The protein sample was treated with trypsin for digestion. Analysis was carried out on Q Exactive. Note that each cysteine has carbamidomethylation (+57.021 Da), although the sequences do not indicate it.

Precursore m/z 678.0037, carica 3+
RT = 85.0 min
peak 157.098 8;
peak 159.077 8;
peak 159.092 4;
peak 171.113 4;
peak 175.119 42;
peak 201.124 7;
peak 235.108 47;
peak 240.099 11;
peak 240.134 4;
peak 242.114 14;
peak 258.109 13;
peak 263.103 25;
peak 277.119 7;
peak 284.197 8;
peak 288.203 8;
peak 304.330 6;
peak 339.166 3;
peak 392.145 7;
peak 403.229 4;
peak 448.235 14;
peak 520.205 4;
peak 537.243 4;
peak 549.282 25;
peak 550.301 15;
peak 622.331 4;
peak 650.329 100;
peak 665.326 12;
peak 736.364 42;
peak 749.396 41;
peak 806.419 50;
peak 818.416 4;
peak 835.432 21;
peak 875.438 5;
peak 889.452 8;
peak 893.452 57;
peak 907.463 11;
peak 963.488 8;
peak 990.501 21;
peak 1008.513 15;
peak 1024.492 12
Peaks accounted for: {"157.098": "int. GV", "159.077": "int. SA", "175.119": "y(1)", "201.124": "int. VT", "288.203": "y(2)", "448.235": "y(3)", "537.243": "b(5)", "549.282": "y(4)", "622.331": "a(6)", "650.329": "b(6)", "749.396": "b(7)", "806.419": "y(7)", "818.416": "b(8)-H2O", "875.438": "y(8)-H2O", "889.452": "b(9)-H2O", "893.452": "y(8)", "907.463": "b(9)", "990.501": "b(10)-H2O", "1008.513": "b(10)", "1024.492": "y(9)"}
Match: GDLNHLVSATMSGVTTCLR
Confidence: high, 99%
Runners-up: none
PTMs: only the fixed ones
Theoretical neutral mass: 2030.9877 Da
Precursor error: +0.8 ppm
Share of listed intensity explained: 63%
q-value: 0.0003
Measured neutral mass: 2030.989 Da
Termini: one end was not made by the enzyme
Order taken from the database: G1-H5, S8-A9, G13-T15